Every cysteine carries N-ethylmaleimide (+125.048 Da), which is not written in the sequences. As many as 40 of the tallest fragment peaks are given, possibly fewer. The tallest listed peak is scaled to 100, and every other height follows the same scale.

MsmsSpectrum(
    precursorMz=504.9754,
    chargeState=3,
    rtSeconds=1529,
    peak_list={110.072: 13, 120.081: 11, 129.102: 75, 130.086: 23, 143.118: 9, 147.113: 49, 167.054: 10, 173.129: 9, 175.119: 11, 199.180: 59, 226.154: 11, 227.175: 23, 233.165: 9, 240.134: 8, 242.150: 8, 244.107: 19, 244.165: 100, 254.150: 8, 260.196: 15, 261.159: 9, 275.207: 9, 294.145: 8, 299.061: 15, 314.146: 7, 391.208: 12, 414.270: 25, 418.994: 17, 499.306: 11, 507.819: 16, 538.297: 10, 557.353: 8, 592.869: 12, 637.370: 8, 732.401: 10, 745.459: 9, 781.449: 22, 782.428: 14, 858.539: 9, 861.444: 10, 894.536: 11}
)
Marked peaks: [(147.11, "y1+ +K"), (275.21, "y2+ +K"), (745.46, "y6+"), (858.54, "y7+ +I"), (507.82, "y9++ +GV"), (557.35, "y10++ +V"), (592.87, "y11++ +A"), (129.10, "y1-H2O+"), (130.09, "y1-NH3+"), (538.30, "b6-H2O+"), (637.37, "b7-H2O+")]
Candidate: QTVAVGVIKNVEKK
Estimated confidence: 99%
Could also be: none
Molecular formula: C67H121N19O20; Calculated mass: 1511.9035 Da; Precursor error: +0.6 ppm; Matched intensity: 31%; Cleavages seen: 7 of 13; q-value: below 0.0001; Neutral mass: 1511.904 Da

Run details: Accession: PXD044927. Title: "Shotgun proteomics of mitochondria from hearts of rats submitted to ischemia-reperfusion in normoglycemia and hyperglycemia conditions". The sample comes from Rattus norvegicus. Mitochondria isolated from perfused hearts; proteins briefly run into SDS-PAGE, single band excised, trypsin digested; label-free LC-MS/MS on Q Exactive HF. Sample conditions: material: cardiac mitochondria; treatment: ex vivo ischemia-reperfusion; medium: hyperglycemic Krebs-Henseleit buffer. enzyme=trypsin. The mass spectrometer was Q Exactive HF.